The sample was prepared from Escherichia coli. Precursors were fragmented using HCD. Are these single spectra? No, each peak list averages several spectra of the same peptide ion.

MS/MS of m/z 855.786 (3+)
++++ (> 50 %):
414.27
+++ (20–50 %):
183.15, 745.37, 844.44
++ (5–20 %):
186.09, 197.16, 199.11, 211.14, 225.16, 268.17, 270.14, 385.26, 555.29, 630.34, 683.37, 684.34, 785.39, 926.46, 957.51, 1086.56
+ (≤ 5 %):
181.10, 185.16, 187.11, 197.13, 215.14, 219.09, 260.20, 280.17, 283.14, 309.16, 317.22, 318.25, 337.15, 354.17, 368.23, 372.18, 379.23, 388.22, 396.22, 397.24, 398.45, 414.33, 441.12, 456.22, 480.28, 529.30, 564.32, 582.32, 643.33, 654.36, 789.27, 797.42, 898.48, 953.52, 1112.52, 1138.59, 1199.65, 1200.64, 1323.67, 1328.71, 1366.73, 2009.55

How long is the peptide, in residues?
It has 24 residues.

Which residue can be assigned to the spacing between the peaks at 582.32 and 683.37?
The two peaks differ by 101.05; this matches threonine (T), residue mass 101.05.

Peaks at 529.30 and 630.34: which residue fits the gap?
The gap amounts to 101.04; the matching residue is threonine (T) at residue mass 101.05.

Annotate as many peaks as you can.
260.20	y2 +LK
317.22	y3 +G
414.27	y4 +P
529.30	y5 +D
630.34	y6 +T
745.37	y7 +D
844.44	y8 +V
957.51	y9 +I
1086.56	y10 +E
1199.65	y11 +L
186.09	b2 +GQ
283.14	b3 +P
396.22	b4 +I
582.32	b6 +SV
683.37	b7 +T
1138.59	b11
397.24	y4-NH3
564.32	b6-H2O
368.23	a4
181.10	int. TP-H2O
183.15	int. PI-CO
187.11	int. SV
199.11	int. TP
211.14	int. PI
268.17	int. PGL
309.16	int. PPN
354.17	int. ELE-H2O
372.18	int. ELE
456.22	int. PPNF
555.29	int. PPNFV
684.34	int. PPNFVE
1200.64	y11 isotope

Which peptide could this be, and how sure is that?
GQPISVTPPNFVELEIVDTDPGLK - confident, 99%

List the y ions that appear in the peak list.
y2, y3, y4, y5, y6, y7, y8, y9, y10 and y11.